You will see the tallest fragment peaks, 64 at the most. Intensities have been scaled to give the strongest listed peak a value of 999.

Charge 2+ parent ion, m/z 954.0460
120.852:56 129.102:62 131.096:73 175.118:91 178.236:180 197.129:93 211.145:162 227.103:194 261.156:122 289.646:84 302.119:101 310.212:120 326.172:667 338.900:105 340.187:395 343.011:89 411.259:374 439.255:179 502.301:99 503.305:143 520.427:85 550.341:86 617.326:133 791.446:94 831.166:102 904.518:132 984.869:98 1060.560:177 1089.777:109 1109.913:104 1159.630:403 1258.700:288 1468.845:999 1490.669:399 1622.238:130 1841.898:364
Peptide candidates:
- VPELPLVVSDKVQEINK (99%)
Modifications: none
Chemical formula: C86H147N21O27
Calculated monoisotopic mass: 1906.0775 Da
Error: -0.0 ppm
Intensity explained: 62%
Bond coverage: 8 of 16
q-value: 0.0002
Neutral mass: 1906.077 Da
Peak identities: {"y1-H2O": 129.102, "b2": 197.129, "internal LP": 211.145, "internal PE": 227.103, "y2": 261.156, "internal PLV": 310.212, "b3": 326.172, "internal PEL": 340.187, "a4": 411.259, "b4": 439.255, "y16^2": 904.518, "y9": 1060.560, "y10": 1159.630, "y11": 1258.700, "y13": 1468.845}

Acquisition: The study covers Spodoptera frugiperda and Trichoplusia ni. Experimental condition: strain: High Five; material: cells; extract: tryptic peptides, high pH reversed-phase prefractionated; method: MaxQuant Andromeda peak list, HCD FTMS. Protein digestion was performed with trypsin. Peaks come from MaxQuant's processed lists, in which most multiply charged fragments are given as 1+.